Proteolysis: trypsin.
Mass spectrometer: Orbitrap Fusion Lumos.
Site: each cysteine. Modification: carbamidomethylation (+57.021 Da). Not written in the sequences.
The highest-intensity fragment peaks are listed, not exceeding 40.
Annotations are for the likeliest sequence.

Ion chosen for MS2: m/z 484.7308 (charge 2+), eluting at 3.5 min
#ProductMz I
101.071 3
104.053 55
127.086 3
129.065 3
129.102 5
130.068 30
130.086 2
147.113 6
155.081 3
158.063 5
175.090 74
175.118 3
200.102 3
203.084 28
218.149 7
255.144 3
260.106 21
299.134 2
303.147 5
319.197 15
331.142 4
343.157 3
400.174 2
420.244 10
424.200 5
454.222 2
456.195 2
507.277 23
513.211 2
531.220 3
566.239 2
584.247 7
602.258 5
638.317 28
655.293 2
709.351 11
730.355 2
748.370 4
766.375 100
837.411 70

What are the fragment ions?
m/z 147.113: y1
m/z 218.149: y2
m/z 319.197: y3
m/z 420.244: y4
m/z 507.277: y5
m/z 638.317: y6
m/z 709.351: y7
m/z 766.375: y8
m/z 837.411: y9
m/z 203.084: b2
m/z 260.106: b3
m/z 331.142: b4
m/z 129.102: y1-H2O
m/z 130.086: y1-NH3
m/z 748.370: y8-H2O
m/z 175.090: a2
m/z 303.147: a4
m/z 101.071: int. AG-CO
m/z 129.065: int. AG
m/z 200.102: int. AGA
m/z 104.053: M immonium

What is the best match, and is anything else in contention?
MAGAMSTTAK
ID confidence: 0.99

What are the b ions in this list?
b2, b3 and b4.

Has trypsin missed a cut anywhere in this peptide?
None were missed.

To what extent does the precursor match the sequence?
m/z calculated: 484.7306. Resulting error: +0.4 ppm.